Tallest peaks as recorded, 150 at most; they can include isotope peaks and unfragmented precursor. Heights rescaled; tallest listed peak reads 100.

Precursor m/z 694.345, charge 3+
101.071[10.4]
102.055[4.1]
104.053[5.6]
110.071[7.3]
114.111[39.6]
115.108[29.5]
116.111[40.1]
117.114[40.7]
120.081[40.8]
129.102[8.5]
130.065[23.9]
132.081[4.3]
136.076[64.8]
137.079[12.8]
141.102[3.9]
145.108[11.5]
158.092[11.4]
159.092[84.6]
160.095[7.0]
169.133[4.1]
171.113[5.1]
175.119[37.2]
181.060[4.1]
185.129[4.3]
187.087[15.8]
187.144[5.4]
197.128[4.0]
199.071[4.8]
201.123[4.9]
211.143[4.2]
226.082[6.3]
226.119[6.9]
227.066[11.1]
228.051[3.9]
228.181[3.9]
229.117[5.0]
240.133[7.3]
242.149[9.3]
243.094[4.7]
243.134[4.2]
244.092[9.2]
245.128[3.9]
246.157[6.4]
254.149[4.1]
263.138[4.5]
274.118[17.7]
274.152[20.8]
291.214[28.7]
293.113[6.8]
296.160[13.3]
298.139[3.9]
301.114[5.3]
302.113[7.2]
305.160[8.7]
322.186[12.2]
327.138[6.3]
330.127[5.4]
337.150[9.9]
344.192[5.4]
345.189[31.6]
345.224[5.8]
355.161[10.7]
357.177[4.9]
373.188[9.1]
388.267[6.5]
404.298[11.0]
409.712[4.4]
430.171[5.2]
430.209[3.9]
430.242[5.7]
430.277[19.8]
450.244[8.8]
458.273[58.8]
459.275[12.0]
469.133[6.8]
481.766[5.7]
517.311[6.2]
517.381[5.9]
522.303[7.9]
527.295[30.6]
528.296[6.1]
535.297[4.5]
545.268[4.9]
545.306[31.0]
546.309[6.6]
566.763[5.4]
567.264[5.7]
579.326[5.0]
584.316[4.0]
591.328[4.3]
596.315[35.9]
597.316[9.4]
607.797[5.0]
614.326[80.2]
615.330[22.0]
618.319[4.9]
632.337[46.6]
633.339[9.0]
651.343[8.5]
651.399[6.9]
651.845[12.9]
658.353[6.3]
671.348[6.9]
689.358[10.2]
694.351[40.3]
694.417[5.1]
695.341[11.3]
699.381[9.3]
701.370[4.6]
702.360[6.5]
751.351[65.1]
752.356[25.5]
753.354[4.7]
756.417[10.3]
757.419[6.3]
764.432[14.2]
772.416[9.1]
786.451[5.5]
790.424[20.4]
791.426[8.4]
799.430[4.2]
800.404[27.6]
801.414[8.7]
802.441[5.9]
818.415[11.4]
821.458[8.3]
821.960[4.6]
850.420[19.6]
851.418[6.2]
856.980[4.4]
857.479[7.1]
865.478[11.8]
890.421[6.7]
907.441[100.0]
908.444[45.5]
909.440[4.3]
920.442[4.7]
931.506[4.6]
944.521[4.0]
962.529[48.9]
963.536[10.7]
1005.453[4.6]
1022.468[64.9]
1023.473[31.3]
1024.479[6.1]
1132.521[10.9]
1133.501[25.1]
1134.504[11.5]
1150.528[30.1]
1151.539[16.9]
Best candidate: [iTRAQ4plex]-EALSSWLQDGVD[Dehydrated]GFQFR
Probability: 0.85
Other candidates: none of these, probability 0.15
Modifications: an iTRAQ 4-plex tag on the N-terminus and dehydration on D12; Chemical formula: C92[13C]3H137N24[15N]O28; Source protein: Amino acid transporter heavy chain SLC3A2 (Slc3a2, P10852); Position in protein: 226-242; Protein's organism: Mus musculus; Precursor neutral mass: 2080.013 Da; Order not fixed by the main ion series: D12-F14
Fragment ions:
Q immonium: 101.071
E immonium: 102.055
reporter: 114.111
reporter: 115.108
reporter: 116.111
reporter: 117.114
F immonium: 120.081
intact tag: 145.108
y1-NH3: 158.092
W immonium: 159.092
W immonium+i: 160.095
y1: 175.119
int(AL): 185.129
int(LS): 201.123
int(LQ): 242.149
int(QD): 244.092
a1: 246.157
int(SW): 274.118
b1: 274.152
int(QDG): 301.114
int(D[Dehydrated]GF): 302.113
y2-NH3: 305.160
y2: 322.186
b2: 345.189
int(LQD): 357.177
int(D[Dehydrated]GFQ): 430.171
a3: 430.277
y3: 450.244
b3: 458.273
b3+i: 459.275
a4: 517.311
b4-H2O: 527.295
b4-H2O+i: 528.296
b4: 545.306
b4+i: 546.309
y10-H2O^2: 566.763
y10-H2O^2+i: 567.264
b5-H2O: 614.326
b5-H2O+i: 615.330
b5: 632.337
b5+i: 633.339
y6: 751.351
y6+i: 752.356
y6+2i: 753.354
a6: 790.424
a6+i: 791.426
b6-H2O: 800.404
b6-H2O+i: 801.414
b6: 818.415
y7: 850.420
y7+i: 851.418
y8-NH3: 890.421
y8: 907.441
y8+i: 908.444
y8+2i: 909.440
b7: 931.506
y9: 1022.468
y9+i: 1023.473
y9+2i: 1024.479
y10-H2O: 1132.521
y10-NH3: 1133.501
y10-NH3+i: 1134.504
y10: 1150.528
y10+i: 1151.539

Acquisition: This one is from Mus musculus. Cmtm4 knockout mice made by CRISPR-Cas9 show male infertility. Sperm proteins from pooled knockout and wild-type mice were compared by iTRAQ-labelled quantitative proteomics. Recorded for this sample: material: sperm; itraq mix: Cmtm4 knockout and wild type. Proteins were subjected to digestion with trypsin. Note that the instrument was Q Exactive.